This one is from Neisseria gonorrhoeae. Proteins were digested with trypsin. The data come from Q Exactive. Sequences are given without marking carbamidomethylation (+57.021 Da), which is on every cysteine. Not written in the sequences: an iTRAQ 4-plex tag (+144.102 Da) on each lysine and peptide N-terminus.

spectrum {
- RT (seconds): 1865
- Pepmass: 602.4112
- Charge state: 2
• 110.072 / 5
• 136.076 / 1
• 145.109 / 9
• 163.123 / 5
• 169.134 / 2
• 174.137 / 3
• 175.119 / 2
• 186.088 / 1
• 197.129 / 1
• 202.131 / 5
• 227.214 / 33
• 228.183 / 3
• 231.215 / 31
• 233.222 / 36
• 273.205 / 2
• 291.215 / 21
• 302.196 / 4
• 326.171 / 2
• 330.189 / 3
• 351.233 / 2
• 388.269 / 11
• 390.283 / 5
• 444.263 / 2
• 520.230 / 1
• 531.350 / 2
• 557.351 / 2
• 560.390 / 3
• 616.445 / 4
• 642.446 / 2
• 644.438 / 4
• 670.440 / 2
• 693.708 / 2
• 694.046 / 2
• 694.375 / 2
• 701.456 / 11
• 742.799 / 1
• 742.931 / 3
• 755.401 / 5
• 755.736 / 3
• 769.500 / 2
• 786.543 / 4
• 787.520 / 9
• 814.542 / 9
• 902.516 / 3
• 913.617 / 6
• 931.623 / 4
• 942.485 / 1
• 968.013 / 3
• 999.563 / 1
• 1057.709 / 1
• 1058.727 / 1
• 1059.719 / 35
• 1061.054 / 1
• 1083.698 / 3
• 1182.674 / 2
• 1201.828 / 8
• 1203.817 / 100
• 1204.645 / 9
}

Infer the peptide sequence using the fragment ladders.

Precursor (2+) at m/z 602.4112: neutral mass 1202.808 Da.

y-ion series, C-terminus onward, starting at 19.018 (water plus a proton):
y1 291.215: +272.197 = K(+144.10)
y2 390.283: +99.068 = V
y4 560.390: +170.107 = a gap consistent with A + V, or G + L/I
y ion 787.520: +227.130 = a gap consistent with A + R, or L/I + N, or Q + V
MH+ minus the last y ion: 416.30 = K(+144.10) with the terminal +144.10

From the N-terminus, the b series, with one proton (1.007) as its origin:
b ion 531.350: +530.343 = a gap consistent with K(+144.10) + N, after taking off the terminal +144.10
b ion 644.438: +113.088 = L/I
b ion 701.456: +57.018 = G
b ion 814.542: +113.086 = L/I
b ion 913.617: +99.075 = V
Remainder from the last b ion to MH+ minus water: 272.19 = K(+144.10)

Given the precursor mass, the b ion at 531.350 and the y ion at 787.520 break bonds that are 114.05 apart: maybe N, or G + G

So far the sequence reads K{114.05}LGLVK, with masses in place of the unread parts. Each L may be isoleucine.

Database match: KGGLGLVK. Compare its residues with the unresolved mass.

114.05: GG, 114.043 by calculation
Calculated mass 1202.808 Da; observed 1202.808 Da.

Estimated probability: 99%
Annotation:
m/z 291.215: y1
m/z 390.283: y2
m/z 560.390: y4
m/z 787.520: y7
m/z 531.350: b3
m/z 644.438: b4
m/z 701.456: b5
m/z 351.233: b5 2+
m/z 814.542: b6
m/z 913.617: b7
m/z 273.205: y1-H2O
m/z 616.445: a4
m/z 786.543: a6
m/z 1203.817: precursor
m/z 145.109: whole tag